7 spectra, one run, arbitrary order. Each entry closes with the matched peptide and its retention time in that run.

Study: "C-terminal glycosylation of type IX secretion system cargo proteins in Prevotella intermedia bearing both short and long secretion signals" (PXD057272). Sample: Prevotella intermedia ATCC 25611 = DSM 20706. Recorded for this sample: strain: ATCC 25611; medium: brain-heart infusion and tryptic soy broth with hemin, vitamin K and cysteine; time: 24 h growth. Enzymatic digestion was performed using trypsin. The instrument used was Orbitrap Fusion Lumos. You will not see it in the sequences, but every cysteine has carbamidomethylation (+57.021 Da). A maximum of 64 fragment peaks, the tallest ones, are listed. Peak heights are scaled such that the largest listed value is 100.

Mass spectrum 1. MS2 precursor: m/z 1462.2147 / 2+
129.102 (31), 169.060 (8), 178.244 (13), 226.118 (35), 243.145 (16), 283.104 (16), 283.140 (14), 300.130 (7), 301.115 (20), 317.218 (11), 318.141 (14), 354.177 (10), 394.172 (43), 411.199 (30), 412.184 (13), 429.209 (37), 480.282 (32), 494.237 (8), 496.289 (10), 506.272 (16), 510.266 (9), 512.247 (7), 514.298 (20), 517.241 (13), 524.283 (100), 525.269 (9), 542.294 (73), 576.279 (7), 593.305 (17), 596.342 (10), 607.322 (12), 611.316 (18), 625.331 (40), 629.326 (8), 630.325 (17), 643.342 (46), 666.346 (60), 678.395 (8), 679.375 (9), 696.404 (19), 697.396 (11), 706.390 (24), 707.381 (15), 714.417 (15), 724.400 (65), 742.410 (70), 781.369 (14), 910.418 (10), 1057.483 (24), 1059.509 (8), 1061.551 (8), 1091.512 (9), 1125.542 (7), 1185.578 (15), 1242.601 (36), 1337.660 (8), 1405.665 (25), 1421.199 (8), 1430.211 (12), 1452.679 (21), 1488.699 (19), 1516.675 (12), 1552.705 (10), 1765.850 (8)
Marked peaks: 317.218 (y3); 480.282 (y4); 666.346 (y6); 781.369 (y7); 910.418 (y8); 1057.483 (y9); 1185.578 (y10); 1242.601 (y11); 1405.665 (y12); 1552.705 (y13); 1091.512 (y19²⁺); 301.115 (b3); 429.209 (b4); 542.294 (b5); 643.342 (b6); 742.410 (b7); 129.102 (y1-H2O); 1488.699 (y13-CH4SO); 1059.509 (y19-CH4SO²⁺); 169.060 (b2-H2O); 283.104 (b3-H2O); 411.199 (b4-H2O); 412.184 (b4-NH3); 524.283 (b5-H2O); 525.269 (b5-NH3); 625.331 (b6-H2O); 724.400 (b7-H2O); 514.298 (a5); 714.417 (a7); 1430.211 (precursor-CH4SO²⁺); 226.118 (int. PAG); 243.145 (int. NK); 354.177 (int. PAGQ); 517.241 (int. PAGQY); 630.325 (int. PAGQYI)
Potential peptides:
1. EGNKITVPAGQYIM(+15.99)YGKFEDGEYGIK | 99%
RT: 39.9 min

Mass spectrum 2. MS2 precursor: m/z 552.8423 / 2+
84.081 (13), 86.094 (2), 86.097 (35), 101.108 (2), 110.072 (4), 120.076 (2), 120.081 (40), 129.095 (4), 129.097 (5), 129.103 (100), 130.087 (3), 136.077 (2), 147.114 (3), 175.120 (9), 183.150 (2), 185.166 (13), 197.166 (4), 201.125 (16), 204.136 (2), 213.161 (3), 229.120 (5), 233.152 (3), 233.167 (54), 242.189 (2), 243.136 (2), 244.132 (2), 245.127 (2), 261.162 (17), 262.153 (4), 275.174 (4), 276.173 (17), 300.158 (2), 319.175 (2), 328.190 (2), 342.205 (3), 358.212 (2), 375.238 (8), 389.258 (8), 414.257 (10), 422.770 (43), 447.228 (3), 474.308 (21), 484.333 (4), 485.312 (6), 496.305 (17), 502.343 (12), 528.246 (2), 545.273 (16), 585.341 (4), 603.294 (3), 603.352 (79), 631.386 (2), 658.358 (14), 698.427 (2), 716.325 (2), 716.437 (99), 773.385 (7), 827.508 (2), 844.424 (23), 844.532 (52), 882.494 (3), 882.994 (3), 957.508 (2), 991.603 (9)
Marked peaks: 175.120 (y1); 262.153 (y2); 375.238 (y3); 474.308 (y4); 603.352 (y5); 716.437 (y6); 844.532 (y7); 422.770 (y7²⁺); 991.603 (y8); 496.305 (y8²⁺); 261.162 (b2); 389.258 (b3); 502.343 (b4); 631.386 (b5); 245.127 (y2-NH3); 358.212 (y3-NH3); 585.341 (y5-H2O); 698.427 (y6-H2O); 827.508 (y7-NH3); 414.257 (y7-NH3²⁺); 484.333 (b4-H2O); 485.312 (b4-NH3); 233.167 (a2); 185.166 (int. VI-CO); 201.125 (int. IS); 213.161 (int. VI); 229.120 (int. EV); 242.189 (int. KI); 243.136 (int. IE); 276.173 (int. FK); 342.205 (int. IEV); 84.081 (imm(K-NH3)); 86.097 (imm(L/I)); 101.108 (imm(K)); 120.081 (imm(F))
Potential peptides:
1. LFKIEVISR | 99%
Probably mixed in: FLADLPEGSR, charge 2, m/z 552.79; its peaks: 319.175 (y3); 447.228 (b4); 545.273 (y5); 658.358 (y6); 773.385 (y7); 844.424 (y8); 957.508 (y9)
RT: 35.5 min

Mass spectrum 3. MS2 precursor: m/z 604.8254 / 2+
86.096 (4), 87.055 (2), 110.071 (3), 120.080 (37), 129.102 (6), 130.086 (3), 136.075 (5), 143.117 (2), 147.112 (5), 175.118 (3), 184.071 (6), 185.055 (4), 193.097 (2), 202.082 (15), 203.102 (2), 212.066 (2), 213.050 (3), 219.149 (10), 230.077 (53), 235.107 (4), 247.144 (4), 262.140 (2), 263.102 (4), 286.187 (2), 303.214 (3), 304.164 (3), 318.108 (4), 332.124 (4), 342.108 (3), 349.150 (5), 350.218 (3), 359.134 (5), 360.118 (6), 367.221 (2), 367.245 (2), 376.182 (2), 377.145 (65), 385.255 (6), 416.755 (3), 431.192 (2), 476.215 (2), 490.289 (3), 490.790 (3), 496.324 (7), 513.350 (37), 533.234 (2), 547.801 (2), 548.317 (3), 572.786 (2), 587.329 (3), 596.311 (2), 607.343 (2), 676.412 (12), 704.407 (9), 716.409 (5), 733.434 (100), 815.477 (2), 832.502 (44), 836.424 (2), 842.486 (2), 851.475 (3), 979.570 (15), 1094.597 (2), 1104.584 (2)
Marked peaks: 147.112 (y1); 303.214 (y2); 513.350 (y4); 676.412 (y5); 733.434 (y6); 367.221 (y6²⁺); 832.502 (y7); 416.755 (y7²⁺); 979.570 (y8); 490.289 (y8²⁺); 1094.597 (y9); 547.801 (y9²⁺); 230.077 (b2); 377.145 (b3); 476.215 (b4); 533.234 (b5); 129.102 (y1-H2O); 130.086 (y1-NH3); 286.187 (y2-NH3); 496.324 (y4-NH3); 716.409 (y6-NH3); 815.477 (y7-NH3); 212.066 (b2-H2O); 213.050 (b2-NH3); 359.134 (b3-H2O); 360.118 (b3-NH3); 87.055 (a1); 202.082 (a2); 349.150 (a3); 596.311 (precursor-NH3²⁺); 219.149 (int. FV-CO); 235.107 (int. DF-CO); 247.144 (int. FV); 263.102 (int. DF); 304.164 (int. FVG); 367.245 (int. PLR); 86.096 (imm(L/I)); 120.080 (imm(F)); 136.075 (imm(Y)); 490.790 (y8²⁺ isotope)
Potential peptides:
1. NDFVGYPLRK | 99%
RT: 29.8 min

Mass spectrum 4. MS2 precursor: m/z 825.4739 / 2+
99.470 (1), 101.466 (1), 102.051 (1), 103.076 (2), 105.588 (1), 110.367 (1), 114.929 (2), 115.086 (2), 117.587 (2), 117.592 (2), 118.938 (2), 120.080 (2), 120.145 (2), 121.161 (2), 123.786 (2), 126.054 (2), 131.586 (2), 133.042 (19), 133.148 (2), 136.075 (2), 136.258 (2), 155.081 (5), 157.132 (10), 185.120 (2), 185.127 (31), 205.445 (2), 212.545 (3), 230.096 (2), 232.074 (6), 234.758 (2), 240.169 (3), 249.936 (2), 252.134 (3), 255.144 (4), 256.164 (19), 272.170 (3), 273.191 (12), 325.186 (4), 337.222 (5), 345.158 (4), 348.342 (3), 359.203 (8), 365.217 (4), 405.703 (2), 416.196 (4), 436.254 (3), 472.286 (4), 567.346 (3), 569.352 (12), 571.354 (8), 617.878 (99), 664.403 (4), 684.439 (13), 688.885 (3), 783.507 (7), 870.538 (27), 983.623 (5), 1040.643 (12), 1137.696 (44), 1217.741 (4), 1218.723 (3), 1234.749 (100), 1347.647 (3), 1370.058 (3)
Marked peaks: 272.170 (y2); 359.203 (y3); 472.286 (y4); 571.354 (y5); 684.439 (y6); 783.507 (y7); 870.538 (y8); 983.623 (y9); 1040.643 (y10); 1137.696 (y11); 569.352 (y11²⁺); 1234.749 (y12); 617.878 (y12²⁺); 185.127 (b2); 256.164 (b3); 416.196 (b4); 255.144 (y2-NH3); 688.885 (y13-H2O²⁺); 157.132 (a2); 155.081 (int. PG); 232.074 (int. AC); 252.134 (int. PPG); 345.158 (int. LAC); 365.217 (int. PPGI); 567.346 (int. PGISVI); 133.042 (imm(C(cam)))
Potential peptides:
1. ALACPPGISVIVLSPR | 99%
RT: 48.5 min

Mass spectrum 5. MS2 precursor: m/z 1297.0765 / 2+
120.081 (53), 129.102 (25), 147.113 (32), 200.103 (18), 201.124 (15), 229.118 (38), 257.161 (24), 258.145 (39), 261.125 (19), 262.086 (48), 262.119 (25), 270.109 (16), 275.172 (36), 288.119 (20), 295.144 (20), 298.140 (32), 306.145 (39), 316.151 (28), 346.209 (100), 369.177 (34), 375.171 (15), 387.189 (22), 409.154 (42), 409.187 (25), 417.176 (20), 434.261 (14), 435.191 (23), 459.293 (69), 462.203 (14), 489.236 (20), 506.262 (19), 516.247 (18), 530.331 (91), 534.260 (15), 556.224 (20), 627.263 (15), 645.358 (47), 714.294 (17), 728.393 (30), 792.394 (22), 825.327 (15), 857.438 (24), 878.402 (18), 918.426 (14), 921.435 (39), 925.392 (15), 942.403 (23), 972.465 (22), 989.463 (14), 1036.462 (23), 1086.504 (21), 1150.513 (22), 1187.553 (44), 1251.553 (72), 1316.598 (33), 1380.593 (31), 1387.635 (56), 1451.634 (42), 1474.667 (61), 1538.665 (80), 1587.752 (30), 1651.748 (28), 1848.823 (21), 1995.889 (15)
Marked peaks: 147.113 (y1); 275.172 (y2); 346.209 (y3); 459.293 (y4); 530.331 (y5); 645.358 (y6); 792.394 (y7); 921.435 (y8); 1036.462 (y9); 1150.513 (y10); 1251.553 (y11); 1380.593 (y12); 1451.634 (y13); 1538.665 (y14); 1651.748 (y15); 229.118 (b2); 316.151 (b3); 387.189 (b4); 534.260 (b5); 942.403 (b8); 129.102 (y1-H2O); 257.161 (y2-H2O); 258.145 (y2-NH3); 728.393 (y7-CH4SO); 857.438 (y8-CH4SO); 972.465 (y9-CH4SO); 1086.504 (y10-CH4SO); 1187.553 (y11-CH4SO); 1316.598 (y12-CH4SO); 1387.635 (y13-CH4SO); 1474.667 (y14-CH4SO); 1587.752 (y15-CH4SO); 1848.823 (y17-CH4SO); 1995.889 (y18-CH4SO); 298.140 (b3-H2O); 369.177 (b4-H2O); 516.247 (b5-H2O); 878.402 (b8-CH4SO); 201.124 (a2); 506.262 (a5); 200.103 (int. AQ); 261.125 (int. M(+15.99)L); 262.086 (int. NM(+15.99)); 262.119 (int. FN); 270.109 (int. ESA-H2O); 288.119 (int. ESA); 295.144 (int. FF); 306.145 (int. SAF); 375.171 (int. NM(+15.99)L); 409.154 (int. FNM(+15.99)); 409.187 (int. FFN); 435.191 (int. ESAF); 462.203 (int. NM(+15.99)LS); 556.224 (int. FFNM(+15.99)); 120.081 (imm(F))
Potential peptides:
1. VESAFFNM(+15.99)LSAETNDEM(+15.99)DALAQK | 99%
RT: 46.6 min

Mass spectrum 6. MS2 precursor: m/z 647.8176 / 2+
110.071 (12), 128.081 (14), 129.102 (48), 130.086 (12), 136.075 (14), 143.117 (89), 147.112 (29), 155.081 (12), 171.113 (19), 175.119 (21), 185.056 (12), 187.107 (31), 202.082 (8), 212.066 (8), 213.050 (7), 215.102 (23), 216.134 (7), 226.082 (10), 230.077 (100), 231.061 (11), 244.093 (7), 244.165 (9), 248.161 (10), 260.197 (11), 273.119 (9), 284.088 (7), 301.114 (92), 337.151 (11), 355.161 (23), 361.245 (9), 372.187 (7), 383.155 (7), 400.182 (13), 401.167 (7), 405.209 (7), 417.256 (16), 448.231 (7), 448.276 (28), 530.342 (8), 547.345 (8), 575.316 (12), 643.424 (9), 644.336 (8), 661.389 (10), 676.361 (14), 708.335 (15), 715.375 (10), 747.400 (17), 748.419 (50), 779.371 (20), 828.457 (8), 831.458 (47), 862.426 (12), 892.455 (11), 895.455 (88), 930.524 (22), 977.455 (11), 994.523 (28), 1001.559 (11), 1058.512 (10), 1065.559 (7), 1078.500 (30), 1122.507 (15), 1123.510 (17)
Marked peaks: 147.112 (y1); 260.197 (y2); 361.245 (y3); 448.276 (y4); 547.345 (y5); 661.389 (y6); 748.419 (y7); 895.455 (y8); 448.231 (y8²⁺); 994.523 (y9); 1065.559 (y10); 230.077 (b2); 301.114 (b3); 400.182 (b4); 129.102 (y1-H2O); 130.086 (y1-NH3); 831.458 (y8-CH4SO); 930.524 (y9-CH4SO); 1001.559 (y10-CH4SO); 212.066 (b2-H2O); 213.050 (b2-NH3); 284.088 (b3-NH3); 383.155 (b4-NH3); 202.082 (a2); 273.119 (a3); 372.187 (a4); 143.117 (int. AV-CO); 171.113 (int. AV); 187.107 (int. VS)
Potential peptides:
1. DNAVM(+15.99)SNVSTLK | 99%
RT: 26.8 min

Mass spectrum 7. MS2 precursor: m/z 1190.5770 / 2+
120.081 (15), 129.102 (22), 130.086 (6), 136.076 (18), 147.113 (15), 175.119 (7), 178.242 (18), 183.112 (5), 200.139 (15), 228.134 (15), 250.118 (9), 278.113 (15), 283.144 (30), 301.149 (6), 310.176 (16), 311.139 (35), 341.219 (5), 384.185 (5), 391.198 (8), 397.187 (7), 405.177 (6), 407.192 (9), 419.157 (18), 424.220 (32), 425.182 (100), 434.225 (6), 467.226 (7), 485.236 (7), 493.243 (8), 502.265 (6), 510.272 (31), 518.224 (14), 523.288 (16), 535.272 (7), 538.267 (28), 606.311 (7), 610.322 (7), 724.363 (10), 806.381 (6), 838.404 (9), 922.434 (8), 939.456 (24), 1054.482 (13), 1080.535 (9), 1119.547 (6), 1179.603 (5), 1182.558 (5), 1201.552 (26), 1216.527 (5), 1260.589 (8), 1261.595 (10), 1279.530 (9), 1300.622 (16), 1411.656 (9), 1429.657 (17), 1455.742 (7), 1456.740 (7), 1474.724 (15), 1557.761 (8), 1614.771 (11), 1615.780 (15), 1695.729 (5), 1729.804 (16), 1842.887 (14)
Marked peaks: 147.113 (y1); 310.176 (y2); 424.220 (y3); 523.288 (y4); 610.322 (y5); 724.363 (y6); 838.404 (y7); 939.456 (y8); 1054.482 (y9); 1201.552 (y10); 1300.622 (y11); 1429.657 (y12); 1557.761 (y13); 1614.771 (y14); 1729.804 (y15); 1842.887 (y16); 311.139 (b2); 425.182 (b3); 538.267 (b4); 1080.535 (b9); 1179.603 (b10); 129.102 (y1-H2O); 130.086 (y1-NH3); 407.192 (y3-NH3); 922.434 (y8-NH3); 1411.656 (y12-H2O); 806.381 (b7-NH3); 283.144 (a2); 397.187 (a3); 510.272 (a4); 200.139 (int. NI-CO); 228.134 (int. NI); 250.118 (int. YN-CO); 278.113 (int. YN); 301.149 (int. DGK); 341.219 (int. NII); 391.198 (int. YNI); 120.081 (imm(F)); 136.076 (imm(Y)); 1615.780 (y14 isotope)
Potential peptides:
1. FYNIIDGKEVFDTNNSVNYK | 99%
RT: 42.3 min